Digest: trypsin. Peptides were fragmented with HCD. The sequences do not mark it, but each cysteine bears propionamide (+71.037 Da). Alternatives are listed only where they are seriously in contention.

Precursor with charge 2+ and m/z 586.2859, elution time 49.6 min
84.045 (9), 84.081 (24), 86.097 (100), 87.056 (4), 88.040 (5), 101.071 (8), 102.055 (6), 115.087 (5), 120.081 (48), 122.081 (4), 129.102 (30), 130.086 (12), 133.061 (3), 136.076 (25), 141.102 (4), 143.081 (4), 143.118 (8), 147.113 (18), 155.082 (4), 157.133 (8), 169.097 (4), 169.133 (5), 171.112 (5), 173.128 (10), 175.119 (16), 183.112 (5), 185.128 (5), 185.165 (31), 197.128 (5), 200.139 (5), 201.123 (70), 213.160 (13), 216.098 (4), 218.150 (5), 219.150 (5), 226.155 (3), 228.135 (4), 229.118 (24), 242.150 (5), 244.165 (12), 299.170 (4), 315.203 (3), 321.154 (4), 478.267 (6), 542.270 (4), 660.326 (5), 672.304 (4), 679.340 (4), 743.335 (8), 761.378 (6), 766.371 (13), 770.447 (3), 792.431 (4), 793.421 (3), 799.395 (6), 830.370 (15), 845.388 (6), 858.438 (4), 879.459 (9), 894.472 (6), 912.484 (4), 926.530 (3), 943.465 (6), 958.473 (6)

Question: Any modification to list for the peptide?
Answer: Yes, namely oxidation on M8.

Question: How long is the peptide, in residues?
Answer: 10 residues in total.

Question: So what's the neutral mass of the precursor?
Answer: Using (m/z − 1.00728) × 2, the mass is 1170.557 Da.

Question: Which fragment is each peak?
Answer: 84.08 K-17 immonium, 86.10 L/I immonium, 87.06 N immonium, 88.04 a1, 129.10 y1-18, 130.09 y1-17, 136.08 Y immonium, 147.11 y1, 201.12 a2, 216.10 internal NT, 229.12 b2, 672.30 y5, 679.34 y6-64, 743.34 y6, 766.37 y7-64, 830.37 y7, 879.46 y8-64, 943.47 y8

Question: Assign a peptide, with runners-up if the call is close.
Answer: DILSANTM[Oxidation]YK, very strong, 99%

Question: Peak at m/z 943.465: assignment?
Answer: The m/z 943.465 peak is y8, meaning the last 8 residues (LSANTMYK), charge 1+.

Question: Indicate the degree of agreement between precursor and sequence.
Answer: Calculated m/z 586.2868 implies an error of -1.6 ppm.

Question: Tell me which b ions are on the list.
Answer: b2.